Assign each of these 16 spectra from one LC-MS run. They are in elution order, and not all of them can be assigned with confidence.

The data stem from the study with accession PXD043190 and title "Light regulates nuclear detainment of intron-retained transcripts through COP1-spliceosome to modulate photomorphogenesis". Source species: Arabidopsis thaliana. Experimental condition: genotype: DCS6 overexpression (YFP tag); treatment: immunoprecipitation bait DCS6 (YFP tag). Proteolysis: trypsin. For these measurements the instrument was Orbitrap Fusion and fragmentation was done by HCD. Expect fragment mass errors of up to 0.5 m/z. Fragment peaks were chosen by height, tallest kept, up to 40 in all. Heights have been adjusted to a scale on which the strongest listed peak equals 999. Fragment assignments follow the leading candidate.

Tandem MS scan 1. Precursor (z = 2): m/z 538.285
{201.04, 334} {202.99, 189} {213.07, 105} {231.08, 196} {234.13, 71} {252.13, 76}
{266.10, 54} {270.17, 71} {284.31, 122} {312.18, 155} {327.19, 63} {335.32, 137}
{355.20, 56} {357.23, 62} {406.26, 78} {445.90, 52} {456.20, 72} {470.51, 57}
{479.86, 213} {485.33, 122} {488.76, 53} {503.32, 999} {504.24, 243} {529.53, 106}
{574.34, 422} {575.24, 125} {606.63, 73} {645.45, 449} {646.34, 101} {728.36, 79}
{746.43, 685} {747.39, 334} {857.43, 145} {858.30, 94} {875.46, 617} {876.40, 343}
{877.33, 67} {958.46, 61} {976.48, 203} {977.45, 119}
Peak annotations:
- y5, 503.32
- y8, 746.43
- y9, 875.46
- y7, 645.45
- y6, 574.34
- y9 isotope, 876.40
- y8 isotope, 747.39
- b2, 201.04
- y5 isotope, 504.24
- y10-H2O(2+), 479.86
- y10, 976.48
- b3-H2O, 312.18
- y9-H2O, 857.43
- y3, 335.32
- y6 isotope, 575.24
- y5-H2O, 485.33
- y10 isotope, 977.45
- precursor-H2O(2+), 529.53
- y7 isotope, 646.34
- y9-H2O isotope, 858.30
- y8-H2O, 728.36
- y4, 406.26
- y5(2+), 252.13
- y2, 234.13
- y10-H2O, 958.46
- y10(2+), 488.76
Leading candidate: VTETAAPATSK (almost certain, 99%)

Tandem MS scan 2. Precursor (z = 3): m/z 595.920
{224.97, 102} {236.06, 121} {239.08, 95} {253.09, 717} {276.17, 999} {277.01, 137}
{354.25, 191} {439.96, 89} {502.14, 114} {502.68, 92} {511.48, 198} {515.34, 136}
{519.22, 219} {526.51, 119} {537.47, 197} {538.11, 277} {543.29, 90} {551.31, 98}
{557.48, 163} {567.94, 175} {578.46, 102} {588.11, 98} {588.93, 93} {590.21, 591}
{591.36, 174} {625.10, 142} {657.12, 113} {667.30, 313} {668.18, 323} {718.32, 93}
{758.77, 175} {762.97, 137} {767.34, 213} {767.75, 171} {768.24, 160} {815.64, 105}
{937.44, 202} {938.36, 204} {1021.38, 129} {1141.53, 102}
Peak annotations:
- y2, 276.17
- b2, 253.09
- precursor-H2O(3+), 590.21
- y12(2+), 667.30
- y9(2+) or b15(3+), 538.11
- y4, 519.22
- y14(2+), 767.34
- y8, 937.44
- b10(2+), 511.48
- b3, 354.25
- b11-H2O(2+), 567.94
- b10, 1021.38
- y4-NH3 or b10-H2O(2+), 502.14
- y10(2+), 588.11
Leading candidate: DHTVSATHGDMDQN[Deamidated]TR (highly likely, 95%)

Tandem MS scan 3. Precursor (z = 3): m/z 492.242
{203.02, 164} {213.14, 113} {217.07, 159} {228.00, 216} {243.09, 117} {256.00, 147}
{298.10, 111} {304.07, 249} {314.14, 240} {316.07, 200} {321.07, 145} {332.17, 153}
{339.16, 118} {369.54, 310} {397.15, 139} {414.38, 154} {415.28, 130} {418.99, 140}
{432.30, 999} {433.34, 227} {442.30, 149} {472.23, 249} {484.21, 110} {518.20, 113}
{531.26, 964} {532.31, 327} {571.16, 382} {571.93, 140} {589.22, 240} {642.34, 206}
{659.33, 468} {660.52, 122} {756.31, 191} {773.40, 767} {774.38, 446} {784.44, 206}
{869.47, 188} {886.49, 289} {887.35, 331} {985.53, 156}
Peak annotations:
- y3, 432.30
- y4, 531.26
- y6, 773.40
- y5, 659.33
- y6 isotope, 774.38
- y4 isotope, 532.31
- y7, 886.49
- y2, 304.07
- b6, 589.22
- y3 isotope, 433.34
- y6-NH3, 756.31
- y7-NH3, 869.47
- y8, 985.53
- b3-H2O, 256.00
- y5 isotope, 660.52
- y8-H2O(2+), 484.21
Leading candidate: ASDSEVLNQVQER (almost certain, 99%)

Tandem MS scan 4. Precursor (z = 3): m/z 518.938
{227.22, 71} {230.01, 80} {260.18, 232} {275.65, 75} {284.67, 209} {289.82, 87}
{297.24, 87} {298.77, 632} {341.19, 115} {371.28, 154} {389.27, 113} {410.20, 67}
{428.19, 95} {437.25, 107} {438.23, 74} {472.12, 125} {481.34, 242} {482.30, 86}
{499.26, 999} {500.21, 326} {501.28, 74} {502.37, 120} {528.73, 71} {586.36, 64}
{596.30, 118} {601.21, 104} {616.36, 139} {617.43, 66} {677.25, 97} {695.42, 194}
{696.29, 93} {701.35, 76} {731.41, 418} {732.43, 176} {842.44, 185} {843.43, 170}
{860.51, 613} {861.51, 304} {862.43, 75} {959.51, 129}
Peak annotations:
- b5, 499.26
- b6(2+), 298.77
- y7, 860.51
- y6, 731.41
- b5 isotope, 500.21
- y7 isotope, 861.51
- y2, 260.18
- b7, 695.42
- y7-H2O, 842.44
- y6 isotope, 732.43
- y3-H2O, 371.28
- y5, 616.36
- y8, 959.51
- y4, 502.37
- b6, 596.30
- y3, 389.27
- b4, 428.19
- b7 isotope, 696.29
- y9(2+), 528.73
- b4-H2O, 410.20
- y5 isotope, 617.43
Leading candidate: DSKPAPVEDNLELK (almost certain, 99%)

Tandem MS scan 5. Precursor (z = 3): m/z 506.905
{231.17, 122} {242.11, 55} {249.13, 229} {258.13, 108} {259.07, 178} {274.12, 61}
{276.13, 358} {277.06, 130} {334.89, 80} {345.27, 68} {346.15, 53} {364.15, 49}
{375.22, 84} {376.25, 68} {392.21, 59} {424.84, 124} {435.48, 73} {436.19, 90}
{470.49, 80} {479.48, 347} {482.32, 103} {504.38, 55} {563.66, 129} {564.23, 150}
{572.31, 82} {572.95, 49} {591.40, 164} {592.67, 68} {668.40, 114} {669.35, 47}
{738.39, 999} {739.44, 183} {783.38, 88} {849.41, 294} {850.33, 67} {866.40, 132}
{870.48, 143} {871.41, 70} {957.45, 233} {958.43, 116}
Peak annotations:
- y9(2+), 479.48
- y9, 957.45
- a2, 249.13
- b2-H2O, 259.07
- y8, 870.48
- y9 isotope, 958.43
- y6, 668.40
- y4, 482.32
- y8(2+), 436.19
- y7, 783.38
- y10(2+), 572.31
- y6(2+), 334.89
- y8 isotope, 871.41
- y3, 345.27
- y2, 274.12
- y7(2+), 392.21
- y6 isotope, 669.35
Leading candidate: EFVWSSDGEHAVR (almost certain, 99%)

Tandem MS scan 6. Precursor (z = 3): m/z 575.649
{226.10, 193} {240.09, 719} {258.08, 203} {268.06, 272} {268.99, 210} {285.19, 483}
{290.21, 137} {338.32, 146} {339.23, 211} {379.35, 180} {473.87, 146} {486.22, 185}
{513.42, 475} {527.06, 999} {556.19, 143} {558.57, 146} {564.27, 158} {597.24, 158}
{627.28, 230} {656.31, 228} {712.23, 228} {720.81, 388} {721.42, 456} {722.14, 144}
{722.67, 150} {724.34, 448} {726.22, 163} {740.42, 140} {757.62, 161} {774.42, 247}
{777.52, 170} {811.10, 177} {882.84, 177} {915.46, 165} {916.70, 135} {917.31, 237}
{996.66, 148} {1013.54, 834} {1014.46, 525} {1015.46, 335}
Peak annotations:
- y9, 1013.54
- y9 isotope, 1014.46
- b3, 285.19
- y13(2+), 720.81
- b3-NH3, 268.06
- b7 or y13-H2O(2+), 712.23
- b4-NH3, 339.23
- y14(2+), 777.52
- b4-H2O, 338.32
- y3, 290.21
Leading candidate: NGIAVEKPIYNHVTGL (about even, 50%)

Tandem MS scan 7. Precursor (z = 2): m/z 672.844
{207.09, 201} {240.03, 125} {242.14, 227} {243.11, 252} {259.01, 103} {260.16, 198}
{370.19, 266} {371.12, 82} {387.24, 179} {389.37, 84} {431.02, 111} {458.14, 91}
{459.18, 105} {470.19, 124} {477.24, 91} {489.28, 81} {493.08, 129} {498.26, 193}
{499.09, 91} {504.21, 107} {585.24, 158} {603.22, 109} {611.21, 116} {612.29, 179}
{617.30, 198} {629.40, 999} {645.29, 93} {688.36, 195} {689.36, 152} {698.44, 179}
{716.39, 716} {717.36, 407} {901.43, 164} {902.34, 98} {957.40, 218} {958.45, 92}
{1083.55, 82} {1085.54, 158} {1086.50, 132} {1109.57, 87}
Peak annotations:
- y6, 629.40
- b6, 716.39
- b6 isotope, 717.36
- y3-H2O, 370.19
- y2-NH3, 243.11
- y2-H2O, 242.14
- b9, 957.40
- y2, 260.16
- b5, 617.30
- a6, 688.36
- y6-NH3, 612.29
- b6-H2O, 698.44
- b10, 1085.54
- b10 isotope, 1086.50
- b4, 504.21
- b9 isotope, 958.45
Leading candidate: KEMDLVPSGQQL (almost certain, 99%)

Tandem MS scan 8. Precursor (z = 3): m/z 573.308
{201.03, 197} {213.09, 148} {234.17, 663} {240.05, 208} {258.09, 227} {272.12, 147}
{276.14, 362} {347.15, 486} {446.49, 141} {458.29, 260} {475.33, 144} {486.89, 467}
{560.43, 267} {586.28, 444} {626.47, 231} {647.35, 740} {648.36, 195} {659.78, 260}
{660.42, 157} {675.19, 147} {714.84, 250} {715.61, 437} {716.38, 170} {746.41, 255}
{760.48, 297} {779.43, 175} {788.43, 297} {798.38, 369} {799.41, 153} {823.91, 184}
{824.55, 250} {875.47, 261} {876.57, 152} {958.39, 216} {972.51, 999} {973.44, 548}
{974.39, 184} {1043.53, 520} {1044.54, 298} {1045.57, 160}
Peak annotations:
- y9, 972.51
- y6, 647.35
- y2, 234.17
- y9 isotope, 973.44
- y10, 1043.53
- y3, 347.15
- y9(2+), 486.89
- y11(2+), 586.28
- y10 isotope, 1044.54
- y7, 760.48
- y14(2+), 788.43
- y5, 560.43
- y8, 875.47
- y12(2+), 659.78
- b7, 746.41
- y13-H2O(2+), 714.84
- b9, 958.39
- y6 isotope, 648.36
- y15(2+), 823.91
- y14-H2O(2+), 779.43
- y8 isotope, 876.57
- b3, 272.12
- b6, 675.19
Leading candidate: AAEQFKAPDLSNVISK (almost certain, 99%)

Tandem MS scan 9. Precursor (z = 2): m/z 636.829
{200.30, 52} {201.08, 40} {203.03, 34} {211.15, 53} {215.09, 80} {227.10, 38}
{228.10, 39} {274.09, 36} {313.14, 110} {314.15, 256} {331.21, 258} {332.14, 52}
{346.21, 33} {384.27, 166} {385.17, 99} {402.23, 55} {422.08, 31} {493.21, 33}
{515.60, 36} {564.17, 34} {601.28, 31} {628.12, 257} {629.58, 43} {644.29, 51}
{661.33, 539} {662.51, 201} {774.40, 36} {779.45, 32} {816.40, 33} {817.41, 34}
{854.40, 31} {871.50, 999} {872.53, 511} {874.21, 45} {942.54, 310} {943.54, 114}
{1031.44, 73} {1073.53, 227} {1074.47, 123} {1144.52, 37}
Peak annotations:
- y9, 871.50
- y7, 661.33
- y9 isotope, 872.53
- y10, 942.54
- b3 or y7(2+), 331.21
- precursor-H2O(2+), 628.12
- b3-NH3, 314.15
- y11, 1073.53
- y7 isotope, 662.51
- b4-H2O, 384.27
- y11 isotope, 1074.47
- y10 isotope, 943.54
- b3-H2O, 313.14
- y2-NH3, 215.09
- b4, 402.23
- y7-NH3, 644.29
- y12, 1144.52
- y8, 774.40
- y4, 346.21
- y5, 493.21
- y9-NH3, 854.40
Leading candidate: QAMAPIPAFGGGR (almost certain, 99%)

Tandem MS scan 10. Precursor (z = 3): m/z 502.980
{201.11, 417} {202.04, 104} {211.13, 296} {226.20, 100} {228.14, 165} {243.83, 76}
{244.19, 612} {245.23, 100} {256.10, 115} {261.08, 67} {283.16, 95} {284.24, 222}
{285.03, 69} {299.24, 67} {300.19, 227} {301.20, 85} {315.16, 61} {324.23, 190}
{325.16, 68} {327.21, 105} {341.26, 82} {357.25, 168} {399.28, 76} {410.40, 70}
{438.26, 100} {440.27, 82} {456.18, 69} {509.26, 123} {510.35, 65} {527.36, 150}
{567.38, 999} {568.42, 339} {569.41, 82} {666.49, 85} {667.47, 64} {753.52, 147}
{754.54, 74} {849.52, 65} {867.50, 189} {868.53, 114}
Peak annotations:
- y5, 567.38
- y2, 244.19
- b2, 201.11
- y5 isotope, 568.42
- b3, 300.19
- y5(2+), 284.24
- y8, 867.50
- y3, 357.25
- b6, 527.36
- y7, 753.52
- b6-H2O, 509.26
- y8 isotope, 868.53
- y2-H2O, 226.20
- b5-H2O, 438.26
- y6, 666.49
- b4, 399.28
- b5, 456.18
- y8-H2O, 849.52
Leading candidate: SIVVGAINSVPLLPK (almost certain, 99%)

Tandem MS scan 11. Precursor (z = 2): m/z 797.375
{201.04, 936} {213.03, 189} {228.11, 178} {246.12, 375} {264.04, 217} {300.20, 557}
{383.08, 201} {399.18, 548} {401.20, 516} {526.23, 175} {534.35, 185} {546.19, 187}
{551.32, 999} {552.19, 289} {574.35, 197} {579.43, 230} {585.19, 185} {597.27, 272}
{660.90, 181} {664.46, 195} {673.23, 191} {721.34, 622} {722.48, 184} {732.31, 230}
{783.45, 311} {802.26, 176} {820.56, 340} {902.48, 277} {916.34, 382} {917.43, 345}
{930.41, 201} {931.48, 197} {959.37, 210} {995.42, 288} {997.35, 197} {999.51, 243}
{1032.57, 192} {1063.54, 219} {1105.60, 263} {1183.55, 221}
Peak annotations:
- b2, 201.04
- b3, 300.20
- b4, 401.20
- y3-H2O, 246.12
- y9, 995.42
- y5, 597.27
- b11, 1183.55
- y3, 264.04
- b4-H2O, 383.08
- b10, 997.35
Leading candidate: SLVTPTPEGDWFSTG (almost certain, 99%)

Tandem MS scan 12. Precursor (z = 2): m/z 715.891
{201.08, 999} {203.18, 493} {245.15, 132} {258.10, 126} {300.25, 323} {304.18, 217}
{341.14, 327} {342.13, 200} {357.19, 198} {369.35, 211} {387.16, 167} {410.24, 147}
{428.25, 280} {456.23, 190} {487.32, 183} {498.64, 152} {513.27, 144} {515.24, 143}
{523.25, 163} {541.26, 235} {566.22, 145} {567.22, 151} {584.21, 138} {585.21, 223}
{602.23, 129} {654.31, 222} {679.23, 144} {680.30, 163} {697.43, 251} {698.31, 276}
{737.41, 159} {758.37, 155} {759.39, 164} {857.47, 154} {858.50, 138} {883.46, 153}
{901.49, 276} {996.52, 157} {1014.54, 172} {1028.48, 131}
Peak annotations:
- b2, 201.08
- y2, 203.18
- b3, 300.25
- b9, 901.49
- y3, 304.18
- b5-H2O, 456.23
- b10, 1014.54
- b4, 387.16
- b10-H2O, 996.52
- b9-H2O, 883.46
Leading candidate: SLVSSPENSLITAL (almost certain, 99%)

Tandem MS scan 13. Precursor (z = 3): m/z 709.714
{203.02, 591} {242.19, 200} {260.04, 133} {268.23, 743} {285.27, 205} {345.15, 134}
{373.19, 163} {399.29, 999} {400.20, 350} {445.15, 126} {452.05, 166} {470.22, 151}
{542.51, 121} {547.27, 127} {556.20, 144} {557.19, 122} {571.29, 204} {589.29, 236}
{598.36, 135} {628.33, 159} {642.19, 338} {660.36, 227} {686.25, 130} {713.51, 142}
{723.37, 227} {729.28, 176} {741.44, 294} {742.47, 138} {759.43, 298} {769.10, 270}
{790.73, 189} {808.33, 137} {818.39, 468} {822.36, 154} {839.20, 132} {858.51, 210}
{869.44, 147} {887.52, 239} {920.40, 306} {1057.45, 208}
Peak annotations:
- y4, 399.29
- y2 or b2, 203.02
- y4 isotope, 400.20
- b8, 759.43
- b8-H2O, 741.44
- b9, 887.52
- b6, 589.29
- b7, 660.36
- b6-H2O, 571.29
- b3-H2O, 242.19
- b4, 373.19
- b9-H2O, 869.44
- b8-H2O isotope, 742.47
- b17(2+), 808.33
- b3, 260.04
Leading candidate: TTGLTDAVQTGTGQLNGIPVAL (highly likely, 90%)

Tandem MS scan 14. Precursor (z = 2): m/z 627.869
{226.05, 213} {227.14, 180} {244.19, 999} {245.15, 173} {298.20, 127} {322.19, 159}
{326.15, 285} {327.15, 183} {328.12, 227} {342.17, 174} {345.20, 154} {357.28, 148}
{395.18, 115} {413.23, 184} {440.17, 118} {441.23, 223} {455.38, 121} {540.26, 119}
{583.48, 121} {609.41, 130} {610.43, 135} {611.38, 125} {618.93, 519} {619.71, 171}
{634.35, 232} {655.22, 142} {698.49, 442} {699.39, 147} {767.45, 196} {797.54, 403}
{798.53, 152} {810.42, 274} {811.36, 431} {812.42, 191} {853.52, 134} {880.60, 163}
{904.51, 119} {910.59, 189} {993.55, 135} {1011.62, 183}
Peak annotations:
- y2, 244.19
- precursor-H2O(2+), 618.93
- y6, 698.49
- y7, 797.54
- b3-NH3, 328.12
- b4-NH3, 441.23
- b2-H2O, 226.05
- b7-H2O, 767.45
- y8, 910.59
- b9 or y9, 1011.62
- b8-H2O, 880.60
- b3, 345.20
- y7 isotope, 798.53
- y3, 357.28
- y6 isotope, 699.39
- b9-H2O, 993.55
- y5, 583.48
- b5-NH3, 540.26
- b4-H2O, 440.17
Leading candidate: QDTLVDLLLPK (almost certain, 99%)

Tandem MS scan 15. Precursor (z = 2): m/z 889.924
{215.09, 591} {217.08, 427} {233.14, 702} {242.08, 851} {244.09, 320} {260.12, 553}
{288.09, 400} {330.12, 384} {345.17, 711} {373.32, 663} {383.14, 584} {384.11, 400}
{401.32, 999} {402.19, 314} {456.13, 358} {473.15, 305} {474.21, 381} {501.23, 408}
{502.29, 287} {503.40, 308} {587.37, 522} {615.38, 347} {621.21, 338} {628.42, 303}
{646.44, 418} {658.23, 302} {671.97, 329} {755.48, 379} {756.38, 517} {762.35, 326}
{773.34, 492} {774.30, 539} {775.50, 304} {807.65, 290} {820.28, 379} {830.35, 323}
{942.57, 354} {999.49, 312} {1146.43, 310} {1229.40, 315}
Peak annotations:
- b3-H2O, 242.08
- a4, 345.17
- y2, 233.14
- b4, 373.32
- b3, 260.12
- b8, 774.30
- b8-H2O, 756.38
- b5, 501.23
- b10, 942.57
- b11, 999.49
- b12, 1146.43
Leading candidate: DSGLQTGDPAGFTLADTL (highly likely, 90%)

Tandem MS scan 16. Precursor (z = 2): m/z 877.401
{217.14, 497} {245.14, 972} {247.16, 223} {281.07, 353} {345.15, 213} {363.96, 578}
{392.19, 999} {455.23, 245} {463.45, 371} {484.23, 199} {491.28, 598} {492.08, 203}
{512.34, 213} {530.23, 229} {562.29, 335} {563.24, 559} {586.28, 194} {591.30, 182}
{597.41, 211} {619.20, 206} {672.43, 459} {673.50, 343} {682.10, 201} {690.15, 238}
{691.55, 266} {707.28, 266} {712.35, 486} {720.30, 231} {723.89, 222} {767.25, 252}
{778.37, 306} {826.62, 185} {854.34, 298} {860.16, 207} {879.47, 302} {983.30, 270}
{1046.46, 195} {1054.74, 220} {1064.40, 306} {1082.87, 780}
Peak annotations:
- b5, 491.28
- y5, 672.43
- y2, 281.07
- b10-H2O, 1064.40
- b8, 854.34
- b9, 983.30
- b7, 707.28
- b7-NH3, 690.15
- b4-H2O, 345.15
- b5 isotope, 492.08
Leading candidate: SSTSQESFEVPFFVY (highly likely, 90%)